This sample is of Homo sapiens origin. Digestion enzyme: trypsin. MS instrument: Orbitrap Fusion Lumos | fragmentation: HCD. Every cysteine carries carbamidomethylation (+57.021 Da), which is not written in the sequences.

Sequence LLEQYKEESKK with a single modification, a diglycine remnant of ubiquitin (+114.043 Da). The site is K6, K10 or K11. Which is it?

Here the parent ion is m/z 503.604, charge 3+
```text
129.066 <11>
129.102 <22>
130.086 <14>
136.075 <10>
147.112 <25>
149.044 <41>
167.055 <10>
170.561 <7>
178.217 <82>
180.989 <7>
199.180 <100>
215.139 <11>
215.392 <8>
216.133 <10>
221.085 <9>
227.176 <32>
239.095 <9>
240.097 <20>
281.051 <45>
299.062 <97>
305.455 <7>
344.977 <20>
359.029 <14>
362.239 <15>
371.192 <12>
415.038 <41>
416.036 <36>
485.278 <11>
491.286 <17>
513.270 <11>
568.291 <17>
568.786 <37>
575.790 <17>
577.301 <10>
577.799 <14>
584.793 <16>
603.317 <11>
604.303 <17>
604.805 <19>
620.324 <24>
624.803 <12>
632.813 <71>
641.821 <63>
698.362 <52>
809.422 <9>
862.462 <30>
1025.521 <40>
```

y3 at 362.239, y4 at 491.286 and y5 at 620.324 can be explained by K6 but not by K10. Take y1 at 147.112, y4 at 491.286 and y5 at 620.324: this evidence fits K6 and not K11. The peptide is LLEQYK(+114.04)EESKK; the site is K6.

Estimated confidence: 99%
Peaks accounted for: 129.102 [y1-H2O] | 130.086 [y1-NH3] | 136.075 [immonium Y] | 147.112 [y1] | 199.180 [a2] | 216.133 [SK internal] | 227.176 [b2] | 362.239 [y3] | 371.192 [LEQ internal] | 491.286 [y4] | 513.270 [y7²⁺] | 568.291 [y8-H2O²⁺] | 568.786 [y8-NH3²⁺] | 577.301 [y8²⁺] | 577.799 [y8²⁺ M+1] | 620.324 [y5] | 632.813 [y9-H2O²⁺] | 641.821 [y9²⁺] | 698.362 [y10²⁺] | 862.462 [y6] | 1025.521 [y7]